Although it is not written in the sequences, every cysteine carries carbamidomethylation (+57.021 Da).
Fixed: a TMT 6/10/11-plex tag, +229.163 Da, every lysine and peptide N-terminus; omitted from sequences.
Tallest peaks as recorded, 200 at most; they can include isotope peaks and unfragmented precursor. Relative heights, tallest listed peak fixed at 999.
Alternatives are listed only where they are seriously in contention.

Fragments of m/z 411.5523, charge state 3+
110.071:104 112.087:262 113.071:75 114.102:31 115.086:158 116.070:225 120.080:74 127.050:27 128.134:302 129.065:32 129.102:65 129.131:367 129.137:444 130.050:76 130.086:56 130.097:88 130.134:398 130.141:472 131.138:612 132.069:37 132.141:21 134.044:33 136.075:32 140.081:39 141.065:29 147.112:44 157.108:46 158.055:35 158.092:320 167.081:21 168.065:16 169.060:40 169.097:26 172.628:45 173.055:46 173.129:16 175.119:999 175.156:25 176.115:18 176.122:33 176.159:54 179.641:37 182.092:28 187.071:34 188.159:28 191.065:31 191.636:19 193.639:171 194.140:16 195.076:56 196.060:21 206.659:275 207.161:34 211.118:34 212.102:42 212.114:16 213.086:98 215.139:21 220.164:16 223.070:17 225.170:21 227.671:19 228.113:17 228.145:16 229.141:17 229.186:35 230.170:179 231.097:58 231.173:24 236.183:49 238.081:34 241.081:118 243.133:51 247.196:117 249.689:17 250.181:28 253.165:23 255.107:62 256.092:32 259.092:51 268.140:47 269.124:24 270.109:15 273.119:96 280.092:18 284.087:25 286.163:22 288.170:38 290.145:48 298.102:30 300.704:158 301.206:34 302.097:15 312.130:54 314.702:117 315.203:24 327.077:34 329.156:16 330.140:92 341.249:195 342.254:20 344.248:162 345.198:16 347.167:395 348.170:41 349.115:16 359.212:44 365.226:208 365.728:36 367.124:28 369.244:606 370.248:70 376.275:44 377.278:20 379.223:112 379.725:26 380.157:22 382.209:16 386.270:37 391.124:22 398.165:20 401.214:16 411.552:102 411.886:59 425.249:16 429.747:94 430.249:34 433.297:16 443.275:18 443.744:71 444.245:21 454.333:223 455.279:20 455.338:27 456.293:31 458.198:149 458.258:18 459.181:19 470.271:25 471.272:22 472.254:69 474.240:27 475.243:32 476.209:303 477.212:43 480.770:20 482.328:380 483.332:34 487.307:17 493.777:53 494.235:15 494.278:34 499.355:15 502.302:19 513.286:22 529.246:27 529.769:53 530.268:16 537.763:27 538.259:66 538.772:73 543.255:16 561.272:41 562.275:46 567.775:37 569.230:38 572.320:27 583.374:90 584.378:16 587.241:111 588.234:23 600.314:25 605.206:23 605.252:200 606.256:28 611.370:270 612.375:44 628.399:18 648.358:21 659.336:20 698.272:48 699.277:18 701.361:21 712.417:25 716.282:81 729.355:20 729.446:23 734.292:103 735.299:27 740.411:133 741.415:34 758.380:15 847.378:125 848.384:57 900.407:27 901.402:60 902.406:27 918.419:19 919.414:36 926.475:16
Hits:
1) RLEEEGDR (very strong)
Elemental formula: C47[13C]4H86N15[15N]O19
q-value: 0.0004
Neutral mass: 1231.635 Da
Order not shown by the fragments: none
Assignments: y1 at 175.119, y2 at 290.145, y3 at 347.167, y4 at 476.209, y5 at 605.252, y6 at 734.292, y7 at 847.378, b1 at 386.270, b1(2+) at 193.639, b2 at 499.355, b2(2+) at 250.181, b3 at 628.399, b3(2+) at 314.702, b4(2+) at 379.223, b5(2+) at 443.744, b6(2+) at 472.254, b7(2+) at 529.769, y1-H2O at 157.108, y1-NH3 at 158.092, y2-NH3 at 273.119, y3-H2O at 329.156, y3-NH3 at 330.140, y4-H2O at 458.198, y4-NH3 at 459.181, y5-H2O at 587.241, y6-H2O at 716.282, b2-NH3 at 482.328, b3-NH3 at 611.370, b4-NH3 at 740.411, b6-NH3 at 926.475, precursor(3+) at 411.552, EG-H2O internal at 169.060, GD internal at 173.055, EG internal at 187.071, LE-CO internal at 215.139, EE-CO internal at 231.097, EE-H2O internal at 241.081, LE internal at 243.133, EE internal at 259.092, EGD-H2O internal at 284.087, EGD internal at 302.097, immonium R-NH3 at 112.087, intact tag at 230.170, reporter ion at 128.134, reporter ion at 129.131, reporter ion at 129.137, reporter ion at 130.134, reporter ion at 130.141, reporter ion at 131.138, reporter ion+i at 132.141, y1+i at 176.122, b1(2+)+i at 194.140, intact tag+i at 231.173, b3(2+)+i at 315.203, y3+i at 348.170, b4(2+)+i at 379.725, precursor(3+)+i at 411.886, b5(2+)+i at 444.245, y4+i at 477.212, b2-NH3+i at 483.332, b7(2+)+i at 530.268, y5+i at 606.256, b3-NH3+i at 612.375, y6+i at 735.299, b4-NH3+i at 741.415, y7+i at 848.384

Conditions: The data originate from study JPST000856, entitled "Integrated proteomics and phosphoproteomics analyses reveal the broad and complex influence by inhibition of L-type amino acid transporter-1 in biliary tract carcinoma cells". The sample was taken from Homo sapiens. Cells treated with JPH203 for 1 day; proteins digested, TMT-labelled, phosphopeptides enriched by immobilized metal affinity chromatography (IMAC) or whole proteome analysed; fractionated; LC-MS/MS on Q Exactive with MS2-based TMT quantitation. Recorded for this sample: strain: KKU-100; material: biliary tract cancer cells; extract: whole proteome. Protein digestion was performed with trypsin. The instrument was Q Exactive.